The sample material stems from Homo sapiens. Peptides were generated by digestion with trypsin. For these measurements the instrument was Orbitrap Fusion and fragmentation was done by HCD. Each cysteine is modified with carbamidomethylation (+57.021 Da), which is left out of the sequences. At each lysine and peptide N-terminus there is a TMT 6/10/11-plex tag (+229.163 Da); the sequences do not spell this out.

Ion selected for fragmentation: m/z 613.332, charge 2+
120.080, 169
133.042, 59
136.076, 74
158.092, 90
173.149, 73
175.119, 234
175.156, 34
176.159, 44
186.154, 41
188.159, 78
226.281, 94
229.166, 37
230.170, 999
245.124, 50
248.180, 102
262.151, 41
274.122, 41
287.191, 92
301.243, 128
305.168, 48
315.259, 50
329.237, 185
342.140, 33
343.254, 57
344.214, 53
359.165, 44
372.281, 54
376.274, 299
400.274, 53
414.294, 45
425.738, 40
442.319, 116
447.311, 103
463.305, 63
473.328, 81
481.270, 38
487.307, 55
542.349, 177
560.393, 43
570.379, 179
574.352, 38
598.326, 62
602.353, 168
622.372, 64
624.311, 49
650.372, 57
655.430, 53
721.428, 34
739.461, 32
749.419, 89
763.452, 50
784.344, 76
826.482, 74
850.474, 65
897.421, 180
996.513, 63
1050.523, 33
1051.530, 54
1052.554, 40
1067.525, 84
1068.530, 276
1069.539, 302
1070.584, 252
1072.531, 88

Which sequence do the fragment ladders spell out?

For the precursor at m/z 613.332 in charge state 2+, the neutral mass is 1224.649 Da.

Take water plus a proton (19.018) as the start and read the y series from the C-terminus:
y1 175.119: +156.101 = R
y2 262.151: +87.032 = S
y 624.311: +362.160 = an unresolved gap
y 784.344: +160.033 = C(+57.02)
y 897.421: +113.077 = L/I
Beyond the last y ion, up to the whole peptide (MH+): 328.24 = V with the terminal +229.16

Reading from the N-terminal end, the b series starts at a proton (1.007):
b1 329.237: +328.230 = V with the terminal +229.16
b2 442.319: +113.082 = L/I
b3 602.353: +160.034 = C(+57.02)
b4 749.419: +147.066 = F
b5 850.474: +101.055 = T
b7 1051.530: +201.056 = possibly N + S (order not shown)
Step from the last b ion to MH+ less water: 156.12 = R

Given the precursor mass, the b ion at 850.474 and the y ion at 262.151 break bonds that are 114.04 apart: N

The match is VLCFTNSR (calculated mass 1224.649 Da). Telling L from I takes more than these masses.

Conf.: firm
Fragment ions: 230.170 -> intact tag, 175.119 -> y1, 329.237 -> b1, 897.421 -> y7, 120.080 -> Imm-F, 602.353 -> b3, 301.243 -> a1, 442.319 -> b2, 158.092 -> y1-NH3, 749.419 -> b4, 784.344 -> y6, 850.474 -> b5, 133.042 -> Imm-C(cam), 1051.530 -> b7, 245.124 -> y2-NH3, 624.311 -> y5, 359.165 -> y3-NH3, 262.151 -> y2, 574.352 -> a3, 721.428 -> a4